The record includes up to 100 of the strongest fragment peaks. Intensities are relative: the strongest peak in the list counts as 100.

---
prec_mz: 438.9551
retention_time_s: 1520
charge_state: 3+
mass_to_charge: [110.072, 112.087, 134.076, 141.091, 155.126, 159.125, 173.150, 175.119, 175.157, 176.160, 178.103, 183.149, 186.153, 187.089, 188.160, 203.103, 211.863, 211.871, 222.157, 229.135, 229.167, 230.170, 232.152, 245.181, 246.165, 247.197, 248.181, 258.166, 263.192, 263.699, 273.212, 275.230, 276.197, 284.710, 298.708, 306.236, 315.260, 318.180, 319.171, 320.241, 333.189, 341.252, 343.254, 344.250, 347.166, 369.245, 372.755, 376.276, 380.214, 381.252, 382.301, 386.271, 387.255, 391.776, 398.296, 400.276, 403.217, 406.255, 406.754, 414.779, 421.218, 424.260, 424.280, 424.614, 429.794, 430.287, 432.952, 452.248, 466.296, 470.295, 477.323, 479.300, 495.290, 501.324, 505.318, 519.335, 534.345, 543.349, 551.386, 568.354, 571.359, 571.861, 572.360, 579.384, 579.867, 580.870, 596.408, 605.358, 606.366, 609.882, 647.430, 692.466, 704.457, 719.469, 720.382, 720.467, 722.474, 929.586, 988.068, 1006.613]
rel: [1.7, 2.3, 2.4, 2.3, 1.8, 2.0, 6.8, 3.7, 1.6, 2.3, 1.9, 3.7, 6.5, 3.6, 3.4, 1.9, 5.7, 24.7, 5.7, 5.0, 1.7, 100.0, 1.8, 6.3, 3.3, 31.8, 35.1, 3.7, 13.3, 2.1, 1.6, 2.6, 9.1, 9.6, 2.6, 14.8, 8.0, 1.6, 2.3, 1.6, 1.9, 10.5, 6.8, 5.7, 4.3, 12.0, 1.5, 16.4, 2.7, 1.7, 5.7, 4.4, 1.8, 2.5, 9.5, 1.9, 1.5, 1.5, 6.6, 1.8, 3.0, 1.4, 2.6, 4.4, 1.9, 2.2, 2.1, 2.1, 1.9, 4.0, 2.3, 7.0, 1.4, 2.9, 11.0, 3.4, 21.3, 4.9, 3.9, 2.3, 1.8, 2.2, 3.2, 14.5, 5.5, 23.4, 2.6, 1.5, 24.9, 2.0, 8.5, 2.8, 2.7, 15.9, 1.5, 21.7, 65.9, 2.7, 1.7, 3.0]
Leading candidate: (tmt)-RPIITEK(tmt), fairly high
Modifications: a TMT 6/10/11-plex tag on the N-terminus and a TMT 6/10/11-plex tag on K7
Elemental formula: C54[13C]8H109N13[15N]2O15
Calculated monoisotopic mass: 1313.8437 Da
Mass error: -0.1 ppm
Backbone bonds with an ion: 5 of 6
Source protein: Large ribosomal subunit protein uL23 (rplW, Q31L09)
Residues: 15-21
Order not fixed by the main ion series: P2-I3
Marked peaks: y1 at 376.28, y2 at 505.32, y3 at 606.37, y6 at 929.59, b1 at 386.27, b3 at 596.41, b3 2+ at 298.71, b6 2+ at 470.30, b2-NH3 at 466.30, b3-NH3 at 579.38, b4-NH3 at 692.47, prec-H2O 3+ at 432.95, R-NH3 immonium at 112.09, cleaved tag at 230.17

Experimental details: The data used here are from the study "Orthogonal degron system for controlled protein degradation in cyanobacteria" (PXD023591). The sample was obtained from Synechococcus elongatus PCC 7942 = FACHB-805. Recorded for this sample: strain: PCC 7942; method: TMT labelling, nanoLC-MS/MS Q Exactive HF-X, HCD DDA; mixed conditions: uninduced, 2 h induced, 4 h induced degron system (3 replicates each). Digestion was done with trypsin.